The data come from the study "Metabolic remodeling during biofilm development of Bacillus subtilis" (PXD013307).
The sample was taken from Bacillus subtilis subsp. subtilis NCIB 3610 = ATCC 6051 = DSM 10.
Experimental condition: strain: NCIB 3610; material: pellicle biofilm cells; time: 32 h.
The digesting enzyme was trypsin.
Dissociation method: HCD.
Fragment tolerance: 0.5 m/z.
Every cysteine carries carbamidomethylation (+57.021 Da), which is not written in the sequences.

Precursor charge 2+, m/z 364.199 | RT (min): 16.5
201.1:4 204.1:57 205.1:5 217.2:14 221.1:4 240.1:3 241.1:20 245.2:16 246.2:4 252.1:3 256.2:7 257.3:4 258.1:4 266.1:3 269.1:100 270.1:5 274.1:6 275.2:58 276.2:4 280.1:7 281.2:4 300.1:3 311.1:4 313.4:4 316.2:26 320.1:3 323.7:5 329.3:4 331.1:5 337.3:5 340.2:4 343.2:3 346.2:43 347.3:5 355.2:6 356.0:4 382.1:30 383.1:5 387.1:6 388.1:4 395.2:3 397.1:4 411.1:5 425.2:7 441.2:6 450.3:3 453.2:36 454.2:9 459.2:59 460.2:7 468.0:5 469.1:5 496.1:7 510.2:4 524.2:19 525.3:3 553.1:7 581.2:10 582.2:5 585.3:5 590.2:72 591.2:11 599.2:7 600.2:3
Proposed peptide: HMLAAGK (confidence 99%)
Modifications: none
Elemental formula: C31H54N10O8S
Calculated monoisotopic mass: 726.3847 Da
Cleavages seen: 6 of 6
Protein: Dihydroanticapsin 7-dehydrogenase (bacC, P39640)
Residues: 125-131
Organism: Bacillus subtilis
Precursor neutral mass: 726.383 Da
Residues whose order the peaks leave open: none
Matched peaks:
204.1,y2 +GK
275.2,y3 +A
346.2,y4 +A
459.2,y5 +L
590.2,y6 +M
269.1,b2 +HM
382.1,b3 +L
453.2,b4 +A
524.2,b5 +A
581.2,b6 +G
241.1,a2
383.1,b3 13C
454.2,b4 13C
460.2,y5 13C
525.3,b5 13C
582.2,b6 13C
591.2,y6 13C